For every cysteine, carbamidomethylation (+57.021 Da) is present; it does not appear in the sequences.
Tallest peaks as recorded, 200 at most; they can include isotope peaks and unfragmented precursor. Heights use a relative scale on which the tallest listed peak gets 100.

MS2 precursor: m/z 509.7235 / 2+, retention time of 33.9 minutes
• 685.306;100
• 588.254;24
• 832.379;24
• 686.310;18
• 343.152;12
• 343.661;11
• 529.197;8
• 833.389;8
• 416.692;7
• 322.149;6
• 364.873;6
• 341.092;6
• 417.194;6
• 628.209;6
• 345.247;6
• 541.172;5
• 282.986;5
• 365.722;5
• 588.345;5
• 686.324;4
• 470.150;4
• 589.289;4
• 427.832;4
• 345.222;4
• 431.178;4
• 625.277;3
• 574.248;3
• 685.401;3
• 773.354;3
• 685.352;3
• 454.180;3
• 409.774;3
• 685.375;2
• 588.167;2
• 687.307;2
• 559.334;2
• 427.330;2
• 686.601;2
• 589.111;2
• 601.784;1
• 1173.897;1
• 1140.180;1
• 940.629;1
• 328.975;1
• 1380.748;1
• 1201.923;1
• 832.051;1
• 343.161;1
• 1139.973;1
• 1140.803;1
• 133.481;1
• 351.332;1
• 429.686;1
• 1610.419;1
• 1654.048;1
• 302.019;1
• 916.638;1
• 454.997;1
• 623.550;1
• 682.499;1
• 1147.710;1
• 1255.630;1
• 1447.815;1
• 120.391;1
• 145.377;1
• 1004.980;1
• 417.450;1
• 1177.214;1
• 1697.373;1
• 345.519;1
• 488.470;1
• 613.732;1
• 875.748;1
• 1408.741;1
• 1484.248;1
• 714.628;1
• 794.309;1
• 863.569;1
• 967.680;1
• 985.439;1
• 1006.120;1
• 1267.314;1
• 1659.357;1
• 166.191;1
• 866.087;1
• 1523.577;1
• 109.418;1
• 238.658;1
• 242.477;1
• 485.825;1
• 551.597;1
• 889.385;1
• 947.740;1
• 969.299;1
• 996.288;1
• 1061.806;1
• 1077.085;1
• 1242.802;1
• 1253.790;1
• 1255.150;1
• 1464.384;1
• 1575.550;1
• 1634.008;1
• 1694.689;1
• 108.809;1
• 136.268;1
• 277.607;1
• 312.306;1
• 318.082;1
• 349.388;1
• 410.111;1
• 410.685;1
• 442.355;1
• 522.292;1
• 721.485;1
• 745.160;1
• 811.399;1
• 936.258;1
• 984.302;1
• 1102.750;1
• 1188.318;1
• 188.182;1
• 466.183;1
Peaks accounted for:
345.22 y3
588.25 y4
685.31 y5
343.15 y5^2
832.38 y6
416.69 y6^2
341.09 int(PY(ph))
417.19 y6^2 M+1
833.39 y6 M+1
Interpretation: GEFPY(ph)LGR
Match probability: 0.98
Lower-ranked matches: none
Modifications: phosphorylation on Y5
Share of listed intensity explained: 49%
Bonds covered: 4 of 7
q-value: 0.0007
Taxon: Homo sapiens
Precursor neutral mass: 1017.432 Da
Stretches of unproven order: G1-E2, L6-R8

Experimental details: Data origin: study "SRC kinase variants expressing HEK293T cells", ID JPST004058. Organism: Homo sapiens. The sample: strain: HEK293T; material: cell lysate; extract: TiO2 phosphopeptide enrichment. Enzyme: trypsin.